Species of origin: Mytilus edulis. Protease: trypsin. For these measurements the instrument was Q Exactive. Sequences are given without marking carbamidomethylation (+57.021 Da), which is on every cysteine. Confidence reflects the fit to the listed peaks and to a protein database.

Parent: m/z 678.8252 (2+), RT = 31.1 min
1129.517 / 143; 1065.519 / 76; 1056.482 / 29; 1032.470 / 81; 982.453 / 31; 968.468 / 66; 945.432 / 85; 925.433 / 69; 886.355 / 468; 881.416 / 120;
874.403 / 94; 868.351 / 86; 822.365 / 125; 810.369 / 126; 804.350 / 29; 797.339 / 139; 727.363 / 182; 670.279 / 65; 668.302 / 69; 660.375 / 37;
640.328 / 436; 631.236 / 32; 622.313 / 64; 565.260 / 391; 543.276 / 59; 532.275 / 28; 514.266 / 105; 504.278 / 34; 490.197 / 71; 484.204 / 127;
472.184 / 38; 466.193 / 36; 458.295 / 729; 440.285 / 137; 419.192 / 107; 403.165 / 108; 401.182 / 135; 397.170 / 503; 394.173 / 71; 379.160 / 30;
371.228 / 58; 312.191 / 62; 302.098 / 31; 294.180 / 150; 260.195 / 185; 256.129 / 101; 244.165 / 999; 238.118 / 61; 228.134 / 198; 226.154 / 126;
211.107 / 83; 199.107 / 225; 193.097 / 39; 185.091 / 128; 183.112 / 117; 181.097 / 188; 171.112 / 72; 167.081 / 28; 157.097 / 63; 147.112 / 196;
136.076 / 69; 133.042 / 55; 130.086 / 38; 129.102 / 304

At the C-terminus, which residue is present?
That is lysine (K).

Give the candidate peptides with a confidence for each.
INPSAM[Oxidation]SPPSDPK
Certainty: 99%
Close rivals: none

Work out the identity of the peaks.
y1-H2O: 129.10
y1-NH3: 130.09
y1: 147.11
b2-NH3: 211.11
y2-H2O: 226.15
b2: 228.13
internal PSA-H2O: 238.12
y2: 244.17
internal PSA: 256.13
internal PPSD: 397.17
internal PSAM[Oxidation]: 403.17
internal PSAM[Oxidation]S: 490.20
y5: 543.28
y11++: 565.26
y6-H2O: 622.31
y6: 640.33
y7: 727.36
b8-NH3: 797.34
y8: 874.40
y9: 945.43
y10-CH4SO: 968.47
y10: 1032.47
y11-CH4SO: 1065.52
y11: 1129.52

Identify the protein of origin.
Transmembrane protein 43 (MEDL_10933, A0A8S3QMJ4), residues 212 to 224 (other genes whose proteins hold it: 1).